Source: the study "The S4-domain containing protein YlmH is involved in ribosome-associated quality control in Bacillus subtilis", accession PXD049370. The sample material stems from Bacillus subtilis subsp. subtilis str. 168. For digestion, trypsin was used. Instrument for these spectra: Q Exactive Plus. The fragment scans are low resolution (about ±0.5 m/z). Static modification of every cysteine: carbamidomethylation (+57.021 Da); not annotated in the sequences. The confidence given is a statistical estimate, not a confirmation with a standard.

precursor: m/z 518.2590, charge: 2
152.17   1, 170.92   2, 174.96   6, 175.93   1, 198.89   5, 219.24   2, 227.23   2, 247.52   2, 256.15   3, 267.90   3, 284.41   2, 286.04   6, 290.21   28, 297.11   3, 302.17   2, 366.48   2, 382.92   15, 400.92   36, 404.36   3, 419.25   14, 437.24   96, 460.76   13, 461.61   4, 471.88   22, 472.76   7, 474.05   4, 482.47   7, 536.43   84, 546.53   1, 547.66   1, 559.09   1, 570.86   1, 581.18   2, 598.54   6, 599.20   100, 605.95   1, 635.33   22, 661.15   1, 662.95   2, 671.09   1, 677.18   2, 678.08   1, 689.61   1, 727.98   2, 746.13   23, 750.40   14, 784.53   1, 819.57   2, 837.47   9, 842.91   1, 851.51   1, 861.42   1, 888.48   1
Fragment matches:
mz,ion
174.96,y1 +R
290.21,y2 +D
437.24,y3 +F
536.43,y4 +V
635.33,y5 +V
750.40,y6 +D
837.47,y7 +S
198.89,b2 +[Formyl]-GI
286.04,b3 +S
400.92,b4 +D
599.20,b6 +VV
746.13,b7 +F
267.90,b3-H2O
382.92,b4-H2O
170.92,a2
419.25,y7²⁺ or y3-H2O
Proposed peptides:
1) [Formyl]-GISDVVFDR: good
Mods: formylation on the N-terminus
Calculated mass: 1034.5033 Da
Error: +0.2 ppm
Intensity explained: 81%
Bonds covered: 7 of 8
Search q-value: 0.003
Source protein: Large ribosomal subunit protein uL18 (rplR, P46899)
Species: Bacillus subtilis
Observed mass: 1034.503 Da
Order not shown by the fragments: G1-I2